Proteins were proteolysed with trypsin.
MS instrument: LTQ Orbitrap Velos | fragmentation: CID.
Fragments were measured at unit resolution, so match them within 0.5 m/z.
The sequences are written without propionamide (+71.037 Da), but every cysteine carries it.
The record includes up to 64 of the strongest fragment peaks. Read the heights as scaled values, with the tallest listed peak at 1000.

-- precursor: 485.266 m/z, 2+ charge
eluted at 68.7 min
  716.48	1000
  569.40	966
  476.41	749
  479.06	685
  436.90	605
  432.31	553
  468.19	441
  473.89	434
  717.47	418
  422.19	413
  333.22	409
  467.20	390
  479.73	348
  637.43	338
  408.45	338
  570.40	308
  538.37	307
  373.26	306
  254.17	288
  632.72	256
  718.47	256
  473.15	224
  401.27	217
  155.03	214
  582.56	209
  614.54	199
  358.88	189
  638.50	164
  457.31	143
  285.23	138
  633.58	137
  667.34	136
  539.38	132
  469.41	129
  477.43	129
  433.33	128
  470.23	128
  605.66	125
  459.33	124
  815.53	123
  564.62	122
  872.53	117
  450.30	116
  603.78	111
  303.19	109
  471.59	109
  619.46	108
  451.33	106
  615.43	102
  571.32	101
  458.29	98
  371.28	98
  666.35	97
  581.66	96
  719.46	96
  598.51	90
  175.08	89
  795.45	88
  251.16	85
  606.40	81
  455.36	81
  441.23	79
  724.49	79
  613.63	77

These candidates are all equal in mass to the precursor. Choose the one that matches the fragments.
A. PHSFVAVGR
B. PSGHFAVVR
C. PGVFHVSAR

C, i.e. PGVFHVSAR.

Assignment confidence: secure, 99%
Explained peaks:
155.03	b2
175.08	y1
254.17	b3
285.23	y5++
333.22	y3
358.88	y6++
401.27	b4
408.45	y7++
432.31	y4
433.33	y4 iso1
436.90	y8++
476.41	precursor-H2O++
538.37	b5
539.38	b5 iso1
569.40	y5
570.40	y5 iso1
619.46	b6-H2O
637.43	b6
638.50	b6 iso1
716.48	y6
717.47	y6 iso1
724.49	b7
795.45	b8
815.53	y7
872.53	y8